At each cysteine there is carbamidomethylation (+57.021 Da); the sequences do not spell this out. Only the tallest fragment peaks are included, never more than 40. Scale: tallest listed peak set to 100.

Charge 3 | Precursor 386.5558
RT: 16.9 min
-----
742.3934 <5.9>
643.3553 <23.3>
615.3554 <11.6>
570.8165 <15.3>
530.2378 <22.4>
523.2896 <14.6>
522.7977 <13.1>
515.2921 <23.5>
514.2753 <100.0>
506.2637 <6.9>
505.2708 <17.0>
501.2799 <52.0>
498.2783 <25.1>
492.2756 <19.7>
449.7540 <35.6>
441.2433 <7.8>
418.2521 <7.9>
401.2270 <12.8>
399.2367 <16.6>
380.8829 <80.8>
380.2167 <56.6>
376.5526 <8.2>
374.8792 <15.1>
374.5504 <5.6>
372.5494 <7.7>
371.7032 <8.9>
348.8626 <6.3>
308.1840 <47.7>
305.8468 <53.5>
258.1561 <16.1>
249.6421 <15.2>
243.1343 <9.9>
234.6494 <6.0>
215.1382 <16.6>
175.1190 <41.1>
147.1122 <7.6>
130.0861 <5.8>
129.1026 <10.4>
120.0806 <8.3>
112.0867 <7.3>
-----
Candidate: LERPFPSRR (confidence 99%)
Elemental formula: C51H84N18O13; Theoretical neutral mass: 1156.6465 Da; Precursor mass error: -0.8 ppm; Explained intensity: 66%; Cleavages seen: 6 of 8; Observed mass: 1156.646 Da; Residues the ladder does not order: P4-F5, S7-R8
Assigned peaks: 112.09 (imm. R-NH3) | 120.08 (imm. F) | 175.12 (y1) | 215.14 (a2) | 243.13 (b2) | 249.64 (y4-NH3^2) | 258.16 (y4^2) | 305.85 (y7^3) | 348.86 (y8^3) | 371.70 (y6-NH3^2) | 380.22 (y6^2) | 380.88 (p-NH3^3) | 399.24 (b3) | 401.23 (y3-NH3) | 418.25 (y3) | 449.75 (y7-NH3^2) | 492.28 (b8^2) | 498.28 (y4-NH3) | 514.28 (y8-NH3^2) | 643.36 (b5) | 742.39 (y6-NH3)

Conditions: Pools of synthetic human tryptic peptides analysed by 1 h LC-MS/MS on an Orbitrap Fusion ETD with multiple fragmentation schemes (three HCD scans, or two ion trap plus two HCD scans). Sample details: run type: standard. The peptide ions were fragmented by HCD. These are synthetic peptides, not a digest.